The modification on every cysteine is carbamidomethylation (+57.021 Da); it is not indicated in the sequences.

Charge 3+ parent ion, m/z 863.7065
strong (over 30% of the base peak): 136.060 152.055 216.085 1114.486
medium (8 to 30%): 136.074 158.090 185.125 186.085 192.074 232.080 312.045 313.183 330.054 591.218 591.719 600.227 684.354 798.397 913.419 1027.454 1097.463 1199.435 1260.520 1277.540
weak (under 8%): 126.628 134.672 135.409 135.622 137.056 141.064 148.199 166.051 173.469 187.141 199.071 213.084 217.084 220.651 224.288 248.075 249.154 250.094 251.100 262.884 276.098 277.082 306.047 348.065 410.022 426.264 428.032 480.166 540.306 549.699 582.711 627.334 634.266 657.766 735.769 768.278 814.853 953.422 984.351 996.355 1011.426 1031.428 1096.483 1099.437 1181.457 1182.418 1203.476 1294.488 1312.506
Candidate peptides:
1) NASEDNHSENTLYSNDNGSNLQR[Label:13C(6)15N(4)]	confident
Molecular formula: C95[13C]6H155N31[15N]4O45
Calculated monoisotopic mass: 2588.0999 Da
Bond coverage: 16 of 22
Source protein: Serum response factor-binding protein 1 (SRFBP1, Q8NEF9)
Position in protein: 138-160
Organism: Homo sapiens
Observed mass: 2588.098 Da
Peak identities: 1114.486 y(10) | 136.074 imm. Y | 1277.540 y(11) | 798.397 y(7) | 1027.454 y(9) | 684.354 y(6) | 158.090 a(2) | 1097.463 y(10)-NH3 | 186.085 b(2) | 913.419 y(8) | 185.125 y(1) | 591.719 b(11)-NH3^2 | 313.183 y(2) | 1260.520 y(11)-NH3 | 591.218 b(11)-H2O^2 | 1199.435 b(11) | 600.227 b(11)^2 | 1312.506 b(12) | 984.351 b(9) | 627.334 y(5) | 1294.488 b(12)-H2O | 1096.483 y(10)-H2O | 480.166 YSND internal | 1182.418 b(11)-NH3 | 549.699 b(10)^2 | 768.278 b(7) | 540.306 y(4) | 251.100 YS internal | 426.264 y(3)

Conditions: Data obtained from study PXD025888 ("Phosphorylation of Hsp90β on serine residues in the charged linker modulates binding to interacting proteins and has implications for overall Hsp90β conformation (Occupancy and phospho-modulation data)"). The biological material was derived from Homo sapiens. Acquisition instrument: Orbitrap Fusion.